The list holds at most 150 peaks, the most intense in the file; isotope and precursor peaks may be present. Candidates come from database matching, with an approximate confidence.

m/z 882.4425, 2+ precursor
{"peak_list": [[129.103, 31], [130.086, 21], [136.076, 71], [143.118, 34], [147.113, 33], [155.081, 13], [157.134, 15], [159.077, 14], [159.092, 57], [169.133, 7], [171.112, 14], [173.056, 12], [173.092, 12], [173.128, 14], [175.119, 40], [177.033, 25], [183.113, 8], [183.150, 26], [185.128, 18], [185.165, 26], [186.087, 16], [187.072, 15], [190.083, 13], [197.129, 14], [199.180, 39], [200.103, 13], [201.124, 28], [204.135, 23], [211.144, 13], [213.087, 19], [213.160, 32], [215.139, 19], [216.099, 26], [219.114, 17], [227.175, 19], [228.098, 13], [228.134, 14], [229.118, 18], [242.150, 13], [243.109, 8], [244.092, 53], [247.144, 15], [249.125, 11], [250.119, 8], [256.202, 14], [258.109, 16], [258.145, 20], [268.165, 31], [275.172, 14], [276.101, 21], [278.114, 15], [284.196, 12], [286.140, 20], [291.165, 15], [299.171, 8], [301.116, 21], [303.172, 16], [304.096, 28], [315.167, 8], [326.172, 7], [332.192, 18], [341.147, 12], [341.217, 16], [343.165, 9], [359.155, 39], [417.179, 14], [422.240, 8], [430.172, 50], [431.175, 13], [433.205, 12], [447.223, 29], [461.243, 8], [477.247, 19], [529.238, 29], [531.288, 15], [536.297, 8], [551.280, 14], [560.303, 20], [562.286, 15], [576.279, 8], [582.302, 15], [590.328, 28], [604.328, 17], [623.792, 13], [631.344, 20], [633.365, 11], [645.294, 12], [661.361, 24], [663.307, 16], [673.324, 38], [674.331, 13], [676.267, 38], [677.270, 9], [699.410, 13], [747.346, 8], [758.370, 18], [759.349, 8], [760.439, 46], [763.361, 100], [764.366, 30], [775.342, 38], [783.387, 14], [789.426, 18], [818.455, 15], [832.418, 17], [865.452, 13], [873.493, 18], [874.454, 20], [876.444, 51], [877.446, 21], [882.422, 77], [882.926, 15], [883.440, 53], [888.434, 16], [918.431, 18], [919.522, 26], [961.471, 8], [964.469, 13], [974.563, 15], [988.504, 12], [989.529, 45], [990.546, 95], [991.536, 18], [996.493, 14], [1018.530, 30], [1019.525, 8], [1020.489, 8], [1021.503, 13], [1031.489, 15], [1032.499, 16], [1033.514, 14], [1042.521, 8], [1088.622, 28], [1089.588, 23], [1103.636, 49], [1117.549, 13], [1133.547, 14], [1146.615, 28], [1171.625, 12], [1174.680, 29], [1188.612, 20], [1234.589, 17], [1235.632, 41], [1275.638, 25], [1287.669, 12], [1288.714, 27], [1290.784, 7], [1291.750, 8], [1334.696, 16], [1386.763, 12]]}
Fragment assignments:
y(1) 147.113
y(2) 275.172
y(3) 422.240
y(4) 551.280
y(6) 763.361
y(7) 876.444
y(8) 989.529
y(10) 1235.632
y(11) 1334.696
b(2) 244.092
b(3) 430.172
b(4) 529.238
b(5) 676.267
b(6) 775.342
b(7) 888.434
y(1)-H2O 129.103
y(1)-NH3 130.086
y(2)-NH3 258.145
a(2) 216.099
a(6) 747.346
internal LPD 326.172
imm(W) 159.092
b(3) iso1 431.175
b(5) iso1 677.270
y(6) iso1 764.366
y(7) iso1 877.446
Top candidate: (cam)-ADWVM(ox)VLLPDEFQK (70%) or AD(cam)WVM(ox)VLLPDEFQK (5%) or other (25%)

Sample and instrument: The sample: organism: Synechococcus; treatment: cyanophage infection. Digestion: trypsin. Data were collected with HCD fragmentation on Q Exactive.